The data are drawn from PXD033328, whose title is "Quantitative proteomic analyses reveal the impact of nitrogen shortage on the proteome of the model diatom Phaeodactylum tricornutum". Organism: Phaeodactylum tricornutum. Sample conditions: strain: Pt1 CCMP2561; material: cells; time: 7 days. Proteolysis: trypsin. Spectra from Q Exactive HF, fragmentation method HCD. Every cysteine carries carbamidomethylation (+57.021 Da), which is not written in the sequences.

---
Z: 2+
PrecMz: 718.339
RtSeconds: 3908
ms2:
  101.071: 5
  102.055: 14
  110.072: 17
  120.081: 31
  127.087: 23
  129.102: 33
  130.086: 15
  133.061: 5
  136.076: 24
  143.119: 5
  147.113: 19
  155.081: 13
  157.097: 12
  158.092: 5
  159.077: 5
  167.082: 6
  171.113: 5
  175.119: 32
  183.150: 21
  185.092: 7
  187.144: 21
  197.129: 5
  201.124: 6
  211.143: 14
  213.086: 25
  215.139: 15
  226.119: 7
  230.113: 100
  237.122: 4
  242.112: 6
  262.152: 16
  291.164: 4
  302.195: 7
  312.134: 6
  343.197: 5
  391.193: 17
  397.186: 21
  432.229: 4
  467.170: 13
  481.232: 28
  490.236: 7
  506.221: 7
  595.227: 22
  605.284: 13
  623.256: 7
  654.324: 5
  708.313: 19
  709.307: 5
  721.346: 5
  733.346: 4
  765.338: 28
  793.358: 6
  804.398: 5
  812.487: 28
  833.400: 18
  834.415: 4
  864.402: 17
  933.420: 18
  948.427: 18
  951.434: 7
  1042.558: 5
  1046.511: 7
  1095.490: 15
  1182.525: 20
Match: VGPSFDDLVDESR (high, 99%)
Bond coverage: 10 of 12
Protein match: Membrane insertase YidC/Oxa/ALB C-terminal domain-containing protein (Albino3, B7G144)
Protein positions: 400-412
Protein's organism: Phaeodactylum tricornutum
Peak labels:
ion	m/z
imm(E)	102.055
imm(F)	120.081
a2	129.102
b2	157.097
y1-NH3	158.092
y1	175.119
internal-GPS	242.112
y2	262.152
y3	391.193
y4	506.221
y5	605.284
y7	833.400
y8	948.427
y9	1095.490
y10	1182.525